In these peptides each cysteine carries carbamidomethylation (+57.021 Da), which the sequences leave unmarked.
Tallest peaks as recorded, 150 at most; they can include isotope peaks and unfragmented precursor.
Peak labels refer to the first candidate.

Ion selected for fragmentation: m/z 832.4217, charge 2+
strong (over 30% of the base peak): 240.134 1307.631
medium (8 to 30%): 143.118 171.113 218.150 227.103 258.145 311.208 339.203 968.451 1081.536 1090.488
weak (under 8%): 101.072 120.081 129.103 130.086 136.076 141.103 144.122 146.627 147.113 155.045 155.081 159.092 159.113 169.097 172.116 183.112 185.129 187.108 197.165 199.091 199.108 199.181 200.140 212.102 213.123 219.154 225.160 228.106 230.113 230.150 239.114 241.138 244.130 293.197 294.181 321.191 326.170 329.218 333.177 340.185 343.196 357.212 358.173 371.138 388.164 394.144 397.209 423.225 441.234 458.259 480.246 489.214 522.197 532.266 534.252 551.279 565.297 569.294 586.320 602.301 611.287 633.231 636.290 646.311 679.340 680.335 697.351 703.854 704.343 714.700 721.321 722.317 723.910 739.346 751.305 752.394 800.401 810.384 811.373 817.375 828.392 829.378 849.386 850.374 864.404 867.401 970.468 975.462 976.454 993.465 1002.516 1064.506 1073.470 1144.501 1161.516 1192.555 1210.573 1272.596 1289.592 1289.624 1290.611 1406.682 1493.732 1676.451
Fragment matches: 1307.63 -> y11, 240.13 -> b3-18, 258.15 -> b3, 171.11 -> b2, 968.45 -> y8, 143.12 -> a2, 1081.54 -> y9, 227.10 -> internal PE, 339.20 -> b4-18, 218.15 -> y2, 340.19 -> internal PEL, 159.11 -> internal SV-28, 199.11 -> internal PE-28, 739.35 -> y6, 611.29 -> y5, 697.35 -> internal PELTQQ, 867.40 -> y7, 1210.57 -> y10, 480.25 -> y4, 1289.62 -> y11-18, 333.18 -> y3, 241.14 -> b3-18 iso1, 850.37 -> y7-17, 329.22 -> a4, 147.11 -> y1, 1290.61 -> y11-17, 441.23 -> internal PELT, 722.32 -> y6-17, 129.10 -> y1-18, 569.29 -> internal PELTQ, 358.17 -> internal TQQ, 130.09 -> y1-17, 357.21 -> b4, 489.21 -> internal TQQM, 187.11 -> internal SV, 120.08 -> immonium F, 200.14 -> y2-18, 849.39 -> y7-18, 394.14 -> internal MFD, 228.11 -> internal PE iso1, 101.07 -> immonium Q, 230.15 -> a3, 230.11 -> internal TQ, 172.12 -> b2 iso1, 144.12 -> a2 iso1, 1493.73 -> y13, 219.15 -> y2 iso1, 326.17 -> internal VPE, 343.20 -> internal LTQ, 1064.51 -> y9-17, 565.30 -> b6-18, 169.10 -> internal SV-18, 703.85 -> y12^2, 388.16 -> internal QQM, 532.27 -> y9-18^2, 212.10 -> internal TQ-18
Interpretation: GLSVPELTQQMFDAK
Match confidence: 99%
Mass error: +0.1 ppm | Matched intensity: 85% | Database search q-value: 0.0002 | Taxon: Trypanosoma brucei | Measured neutral mass: 1662.829 Da

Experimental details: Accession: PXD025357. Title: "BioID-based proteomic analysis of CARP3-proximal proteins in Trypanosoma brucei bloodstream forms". The sample was prepared from Trypanosoma brucei. Conditions of this sample: material: cells; time: bloodstream form. Digestion of the proteins employed trypsin. Acquisition was done on Q Exactive. Processing: isotope clusters collapsed and converted to charge 1; other peaks left as measured.